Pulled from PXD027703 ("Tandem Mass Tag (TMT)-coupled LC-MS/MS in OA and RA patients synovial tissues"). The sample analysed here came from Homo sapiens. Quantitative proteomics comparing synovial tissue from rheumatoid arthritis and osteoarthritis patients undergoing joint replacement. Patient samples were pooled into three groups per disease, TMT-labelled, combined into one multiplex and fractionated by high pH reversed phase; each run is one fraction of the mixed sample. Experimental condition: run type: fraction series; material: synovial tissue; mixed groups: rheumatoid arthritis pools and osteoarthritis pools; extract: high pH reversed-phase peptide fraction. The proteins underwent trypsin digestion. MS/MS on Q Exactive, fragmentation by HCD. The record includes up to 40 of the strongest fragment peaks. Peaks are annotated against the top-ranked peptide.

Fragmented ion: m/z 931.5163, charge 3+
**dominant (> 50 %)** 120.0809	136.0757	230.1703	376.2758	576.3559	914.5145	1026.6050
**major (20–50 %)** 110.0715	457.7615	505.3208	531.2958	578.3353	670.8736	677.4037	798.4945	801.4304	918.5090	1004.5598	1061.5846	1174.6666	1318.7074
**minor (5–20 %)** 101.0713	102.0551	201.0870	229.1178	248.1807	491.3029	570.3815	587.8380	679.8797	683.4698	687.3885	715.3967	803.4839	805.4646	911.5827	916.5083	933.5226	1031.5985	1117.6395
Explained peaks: 376.2758 is y1; 491.3029 is y2; 578.3353 is y3; 677.4037 is y4; 805.4646 is y5; 933.5226 is y6; 1004.5598 is y7; 1117.6395 is y8; 687.3885 is b4; 801.4304 is b5; 914.5145 is b6; 1061.5846 is b7; 1174.6666 is b8; 201.0870 is internal AE; 229.1178 is internal EV; 101.0713 is immonium Q; 102.0551 is immonium E; 120.0809 is immonium F; 230.1703 is tag ion
Proposed peptides:
1. [TMT6plex]-QITDNIFLTTAEVIAQQVSDK[TMT6plex]: 99%
Mods: a TMT 6/10/11-plex tag on the N-terminus and a TMT 6/10/11-plex tag on K21
Calculated monoisotopic mass: 2791.5373 Da
Share of listed intensity explained: 56%
Cleavages seen: 13 of 20
From protein: NADP-dependent malic enzyme (ME1, P48163)